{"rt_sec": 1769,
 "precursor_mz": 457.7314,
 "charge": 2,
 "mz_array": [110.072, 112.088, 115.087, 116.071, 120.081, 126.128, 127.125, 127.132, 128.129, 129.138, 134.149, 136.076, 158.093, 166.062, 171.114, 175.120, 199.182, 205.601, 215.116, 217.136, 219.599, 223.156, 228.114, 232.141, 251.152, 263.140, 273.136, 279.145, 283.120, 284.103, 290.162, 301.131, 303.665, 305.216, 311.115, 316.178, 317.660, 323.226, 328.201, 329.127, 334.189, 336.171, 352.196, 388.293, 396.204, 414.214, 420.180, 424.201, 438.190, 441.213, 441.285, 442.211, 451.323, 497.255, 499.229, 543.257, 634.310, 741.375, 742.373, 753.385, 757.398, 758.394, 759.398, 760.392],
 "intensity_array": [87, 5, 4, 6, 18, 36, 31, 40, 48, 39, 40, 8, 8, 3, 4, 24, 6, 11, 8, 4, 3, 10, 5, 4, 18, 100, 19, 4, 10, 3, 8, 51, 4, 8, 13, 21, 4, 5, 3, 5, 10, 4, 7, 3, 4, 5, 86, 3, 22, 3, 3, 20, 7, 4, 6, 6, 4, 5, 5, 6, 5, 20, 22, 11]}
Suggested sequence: HYHLTPF
Certainty: 0.50
Also possible: n/a
Measured neutral mass: 913.448 Da
Peak assignments:
- imm. H, 110.072
- imm. F, 120.081
- imm. Y, 136.076
- int(HL-CO), 223.156
- int(HL), 251.152
- y2, 263.140
- a2, 273.136
- b2-H2O, 283.120
- b2, 301.131
- b5-H2O++, 317.660
- int(HLT-H2O), 334.189
- int(HLT), 352.196
- int(YHL), 414.214
- b3-H2O, 420.180
- b3, 438.190
- b5-H2O, 634.310

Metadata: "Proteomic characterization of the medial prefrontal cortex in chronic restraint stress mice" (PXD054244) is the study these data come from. The sample analysed here came from Mus musculus. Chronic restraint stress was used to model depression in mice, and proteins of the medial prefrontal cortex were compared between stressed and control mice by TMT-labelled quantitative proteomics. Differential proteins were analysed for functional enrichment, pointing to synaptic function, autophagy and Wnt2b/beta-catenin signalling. The sample: material: medial prefrontal cortex. Enzymatic digestion was performed using trypsin. For these measurements the instrument was Orbitrap Fusion Lumos.